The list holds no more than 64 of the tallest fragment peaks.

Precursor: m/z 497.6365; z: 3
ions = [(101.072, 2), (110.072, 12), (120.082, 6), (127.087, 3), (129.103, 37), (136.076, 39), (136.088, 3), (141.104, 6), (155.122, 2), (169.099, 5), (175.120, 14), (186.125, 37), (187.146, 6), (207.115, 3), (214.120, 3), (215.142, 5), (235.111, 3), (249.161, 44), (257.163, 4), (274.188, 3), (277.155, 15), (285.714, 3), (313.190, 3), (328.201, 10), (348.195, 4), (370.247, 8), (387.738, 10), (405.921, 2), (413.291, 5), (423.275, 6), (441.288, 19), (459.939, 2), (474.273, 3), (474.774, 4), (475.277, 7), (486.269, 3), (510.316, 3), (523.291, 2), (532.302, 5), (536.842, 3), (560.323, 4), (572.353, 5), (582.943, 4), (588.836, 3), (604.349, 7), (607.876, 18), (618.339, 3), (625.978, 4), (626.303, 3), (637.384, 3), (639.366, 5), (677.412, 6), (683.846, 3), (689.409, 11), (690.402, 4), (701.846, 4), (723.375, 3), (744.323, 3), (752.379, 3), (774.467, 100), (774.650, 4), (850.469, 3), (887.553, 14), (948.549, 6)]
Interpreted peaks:
120.08 Imm-F
136.08 Imm-Y
175.12 y1
186.13 int GK
207.12 int YA-28
235.11 int YA
249.16 a2
257.16 int AGK
277.16 b2
328.20 int AAGK
348.20 b3
370.25 int AGKI
387.74 y7(2+)
459.94 y13(3+)
536.84 y10(2+)
572.35 y11(2+)
604.35 b6
607.88 y12(2+)
677.41 y6
689.41 y13(2+)
774.47 y7
887.55 y8
Peptide: LYAAGKIPGGFIKR - 0.99
Elemental formula: C71H115N19O16; Mass error: +7.2 ppm; Matched intensity: 63%; Backbone bonds with an ion: 8 of 13; Observed mass: 1489.888 Da

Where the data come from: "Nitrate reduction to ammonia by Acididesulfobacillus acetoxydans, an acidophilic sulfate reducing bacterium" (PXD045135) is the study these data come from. The sample was sourced from Acididesulfobacillus acetoxydans. Conditions of this sample: strain: DSM 29876; material: cells; medium: anoxic basal medium with glycerol and yeast extract; time: mid-exponential phase; treatment: sulfate as electron acceptor (20 mM sulfate). Cleaved with trypsin. The spectra come from Orbitrap Exploris 480, and fragmentation was by HCD.